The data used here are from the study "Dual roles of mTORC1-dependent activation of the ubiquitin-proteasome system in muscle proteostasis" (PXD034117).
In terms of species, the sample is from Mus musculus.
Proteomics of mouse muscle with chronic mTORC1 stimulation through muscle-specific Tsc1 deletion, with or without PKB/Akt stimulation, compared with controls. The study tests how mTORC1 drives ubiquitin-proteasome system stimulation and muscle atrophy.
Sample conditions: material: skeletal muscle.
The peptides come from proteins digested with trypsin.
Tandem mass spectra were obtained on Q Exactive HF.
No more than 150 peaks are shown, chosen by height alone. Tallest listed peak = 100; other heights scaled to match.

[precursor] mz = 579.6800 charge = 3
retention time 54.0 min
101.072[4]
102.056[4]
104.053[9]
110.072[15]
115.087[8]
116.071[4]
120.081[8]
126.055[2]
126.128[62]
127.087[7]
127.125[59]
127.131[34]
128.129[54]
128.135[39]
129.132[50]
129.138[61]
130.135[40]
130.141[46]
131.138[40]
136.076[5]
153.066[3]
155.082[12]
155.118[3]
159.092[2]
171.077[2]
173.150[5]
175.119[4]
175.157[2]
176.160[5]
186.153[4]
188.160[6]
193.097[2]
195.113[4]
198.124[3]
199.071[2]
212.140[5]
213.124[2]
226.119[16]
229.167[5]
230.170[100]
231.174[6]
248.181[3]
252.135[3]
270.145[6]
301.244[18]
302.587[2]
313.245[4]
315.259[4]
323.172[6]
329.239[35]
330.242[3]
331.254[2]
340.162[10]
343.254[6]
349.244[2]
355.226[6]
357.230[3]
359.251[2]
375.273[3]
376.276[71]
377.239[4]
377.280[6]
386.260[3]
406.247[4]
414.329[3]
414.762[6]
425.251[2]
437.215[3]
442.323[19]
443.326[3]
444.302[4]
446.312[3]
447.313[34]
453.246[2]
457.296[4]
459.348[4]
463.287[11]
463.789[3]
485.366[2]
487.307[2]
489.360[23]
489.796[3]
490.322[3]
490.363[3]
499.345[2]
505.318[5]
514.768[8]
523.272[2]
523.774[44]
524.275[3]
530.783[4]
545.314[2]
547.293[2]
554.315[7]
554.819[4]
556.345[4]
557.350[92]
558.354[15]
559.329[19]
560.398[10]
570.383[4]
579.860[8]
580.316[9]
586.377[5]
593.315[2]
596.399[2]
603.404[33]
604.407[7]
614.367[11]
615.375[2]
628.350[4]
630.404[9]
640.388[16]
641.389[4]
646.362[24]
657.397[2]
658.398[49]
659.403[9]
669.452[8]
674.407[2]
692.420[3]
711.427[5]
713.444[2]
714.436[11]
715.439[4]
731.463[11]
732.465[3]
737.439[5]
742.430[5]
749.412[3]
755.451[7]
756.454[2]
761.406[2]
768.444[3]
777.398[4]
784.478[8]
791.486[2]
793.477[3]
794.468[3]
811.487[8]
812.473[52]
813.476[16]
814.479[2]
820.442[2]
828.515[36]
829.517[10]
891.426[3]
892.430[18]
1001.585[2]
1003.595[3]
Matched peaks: 376.276 [y(1) +K[TMT6plex]]; 489.360 [y(2) +L]; 603.404 [y(3) +N]; 731.463 [y(4) +Q]; 828.515 [y(5) +P]; 414.762 [y(5) 2+]; 463.287 [y(6) 2+ +P]; 329.239 [b(1) +[TMT6plex]-V]; 442.323 [b(2) +L]; 557.350 [b(3) +D]; 658.398 [b(4) +T]; 755.451 [b(5) +P]; 812.473 [b(6) +G]; 359.251 [y(1)-NH3]; 586.377 [y(3)-NH3]; 714.436 [y(4)-NH3]; 811.487 [y(5)-NH3]; 406.247 [y(5)-NH3 2+]; 640.388 [b(4)-H2O]; 737.439 [b(5)-H2O]; 794.468 [b(6)-H2O]; 301.244 [a(1)]; 414.329 [a(2)]; 630.404 [a(4)]; 784.478 [a(6)]; 127.087 [internal PG-CO]; 155.082 [internal PG]; 195.113 [internal PP]; 198.124 [internal PQ-CO]; 226.119 [internal PQ]; 252.135 [internal PGP]; 323.172 [internal PPQ]; 340.162 [internal PQN]; 437.215 [internal PPQN]; 453.246 [internal PQNL]; 101.072 [immonium Q]; 230.170 [tag ion]; 126.128 [reporter ion]; 127.125 [reporter ion]; 127.131 [reporter ion]; 128.129 [reporter ion]; 128.135 [reporter ion]; 129.132 [reporter ion]; 129.138 [reporter ion]; 130.135 [reporter ion]; 130.141 [reporter ion]; 131.138 [reporter ion]; 231.174 [tag ion isotope]; 330.242 [b(1) isotope]; 377.280 [y(1) isotope]; 443.326 [b(2) isotope]; 463.789 [y(6) 2+ isotope]; 490.363 [y(2) isotope]; 558.354 [b(3) isotope]; 604.407 [y(3) isotope]; 641.389 [b(4)-H2O isotope]; 659.403 [b(4) isotope]; 715.439 [y(4)-NH3 isotope]; 732.465 [y(4) isotope]; 756.454 [b(5) isotope]; 813.476 [b(6) isotope]; 814.479 [b(6) 2nd isotope]; 829.517 [y(5) isotope]
Likeliest peptide: [TMT6plex]-VLDTPGPPQNLK[TMT6plex] (prob. 90%)
PTMs: a TMT 6/10/11-plex tag on the N-terminus and a TMT 6/10/11-plex tag on K12
Molecular formula: C73[13C]8H135N17[15N]2O22
Theoretical neutral mass: 1736.0238 Da
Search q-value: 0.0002
Source protein: Titin (Ttn, A2ASS6)
Taxon: Mus musculus
Measured neutral mass: 1736.018 Da
Order not shown by the fragments: none